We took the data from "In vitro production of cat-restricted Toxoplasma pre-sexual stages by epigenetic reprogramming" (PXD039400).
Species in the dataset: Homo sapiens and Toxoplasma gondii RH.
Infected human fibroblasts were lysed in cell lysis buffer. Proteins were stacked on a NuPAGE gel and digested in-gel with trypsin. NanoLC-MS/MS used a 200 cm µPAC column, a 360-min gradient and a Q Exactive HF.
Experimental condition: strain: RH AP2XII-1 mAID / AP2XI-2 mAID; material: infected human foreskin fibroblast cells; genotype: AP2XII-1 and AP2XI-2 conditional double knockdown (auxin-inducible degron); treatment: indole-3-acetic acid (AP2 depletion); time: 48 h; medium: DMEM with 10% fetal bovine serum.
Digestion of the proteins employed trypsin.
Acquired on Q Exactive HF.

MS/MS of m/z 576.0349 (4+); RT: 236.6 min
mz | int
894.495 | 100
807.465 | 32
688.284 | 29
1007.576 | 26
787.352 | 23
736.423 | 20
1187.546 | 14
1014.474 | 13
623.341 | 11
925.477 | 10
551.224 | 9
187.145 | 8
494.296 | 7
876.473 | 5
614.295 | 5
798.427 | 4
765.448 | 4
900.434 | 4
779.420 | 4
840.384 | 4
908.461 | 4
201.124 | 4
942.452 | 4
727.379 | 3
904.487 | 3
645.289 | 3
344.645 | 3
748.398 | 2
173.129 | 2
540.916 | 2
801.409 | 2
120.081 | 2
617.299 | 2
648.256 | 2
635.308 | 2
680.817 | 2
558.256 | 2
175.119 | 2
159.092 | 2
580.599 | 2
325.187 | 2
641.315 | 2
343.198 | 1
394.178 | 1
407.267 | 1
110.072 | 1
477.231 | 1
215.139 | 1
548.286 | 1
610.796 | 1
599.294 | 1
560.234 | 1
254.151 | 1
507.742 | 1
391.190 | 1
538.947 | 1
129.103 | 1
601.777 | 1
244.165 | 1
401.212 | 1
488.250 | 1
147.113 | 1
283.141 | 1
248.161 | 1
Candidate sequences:
#1 TLSLFHELASGMNIVHC(cam)TDR	0.99
Elemental formula: C98H157N29O31S2
Calculated monoisotopic mass: 2300.1042 Da
Share of listed intensity explained: 26%
Bond coverage: 11 of 19
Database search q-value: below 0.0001
Protein: Exportin 7, putative (BN1205_053090, B9PYV2)
Order not fixed by the main ion series: T1-L2, S3-F5, H6-A9, G11-M12, T18-D19
Explained peaks:
- 110.072: immonium H
- 120.081: immonium F
- 175.119: y1
- 187.145: a2
- 215.139: b2
- 344.645: y5²⁺
- 391.190: y3
- 394.178: y6²⁺
- 507.742: y8²⁺
- 551.224: y4
- 580.599: y15³⁺
- 601.777: y10²⁺
- 645.289: y11²⁺
- 688.284: y5
- 787.352: y6
- 900.434: y7
- 1014.474: y8
Likely interfering peptide: AALSALESFLK [z=2] - y1 147.113, b4 343.198, y3 407.267, y4 494.296, y5 623.341, y6 736.423, y7 807.465, y8 894.495, y9 1007.576